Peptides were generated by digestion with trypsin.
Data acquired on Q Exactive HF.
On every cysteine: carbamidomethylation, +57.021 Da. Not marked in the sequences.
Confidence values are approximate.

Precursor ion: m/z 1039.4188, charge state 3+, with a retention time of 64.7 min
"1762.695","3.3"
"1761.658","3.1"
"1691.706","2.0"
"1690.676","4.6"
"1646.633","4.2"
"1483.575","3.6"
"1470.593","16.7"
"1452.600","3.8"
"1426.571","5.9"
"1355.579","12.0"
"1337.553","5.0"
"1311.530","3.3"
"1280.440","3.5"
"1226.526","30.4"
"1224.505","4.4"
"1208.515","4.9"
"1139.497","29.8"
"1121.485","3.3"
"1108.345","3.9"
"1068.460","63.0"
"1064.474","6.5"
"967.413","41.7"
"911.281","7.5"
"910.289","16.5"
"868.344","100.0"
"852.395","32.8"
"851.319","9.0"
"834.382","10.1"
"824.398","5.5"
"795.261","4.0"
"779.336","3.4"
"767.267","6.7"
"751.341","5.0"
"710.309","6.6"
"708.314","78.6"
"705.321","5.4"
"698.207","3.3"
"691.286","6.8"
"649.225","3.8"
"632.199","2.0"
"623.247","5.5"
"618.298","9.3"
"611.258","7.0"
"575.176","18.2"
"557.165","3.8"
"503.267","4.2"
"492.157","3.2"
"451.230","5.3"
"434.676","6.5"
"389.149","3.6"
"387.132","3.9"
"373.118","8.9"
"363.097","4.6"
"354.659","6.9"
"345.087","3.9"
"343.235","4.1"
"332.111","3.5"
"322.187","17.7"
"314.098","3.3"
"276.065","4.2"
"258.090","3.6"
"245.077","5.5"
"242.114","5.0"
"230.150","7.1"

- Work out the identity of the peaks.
  230.150 = b2+ | 245.077 = internal-DE | 258.090 = internal-CP | 276.065 = internal-CD | 314.098 = internal-DES-H2O | 322.187 = y2+ | 332.111 = internal-DES | 343.235 = b3+ | 345.087 = internal-CDS-H2O | 354.659 = y5++ | 363.097 = internal-CDS | 373.118 = internal-PDC | 387.132 = internal-PCE | 389.149 = internal-LCD | 434.676 = y6++ | 451.230 = y3+ | 503.267 = b4+ | 575.176 = internal-PDCSD | 611.258 = y4+ | 618.298 = b5+ | 632.199 = internal-PDCSDG | 691.286 = y5-NH3+ | 705.321 = b6+ | 708.314 = y5+ | 824.398 = a7+ | 834.382 = b7-H2O+ | 851.319 = y6-NH3+ | 852.395 = b7+ | 868.344 = y6+ | 967.413 = y7+ | 1064.474 = b9+ | 1068.460 = y8+ | 1121.485 = y9-H2O+ | 1139.497 = y9+ | 1208.515 = y10-H2O+ | 1224.505 = b10+ | 1226.526 = y10+ | 1311.530 = b11+ | 1337.553 = y11-H2O+ | 1355.579 = y11+ | 1426.571 = b12+ | 1452.600 = y12-H2O+ | 1470.593 = y12+ | 1483.575 = b13+ | 1646.633 = b14+ | 1690.676 = y14+ | 1761.658 = b15+

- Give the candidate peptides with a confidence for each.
  TKLCDSFPDCSDGYDESATVCPCEFR
Reliability: high

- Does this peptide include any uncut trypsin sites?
  1, namely after K2.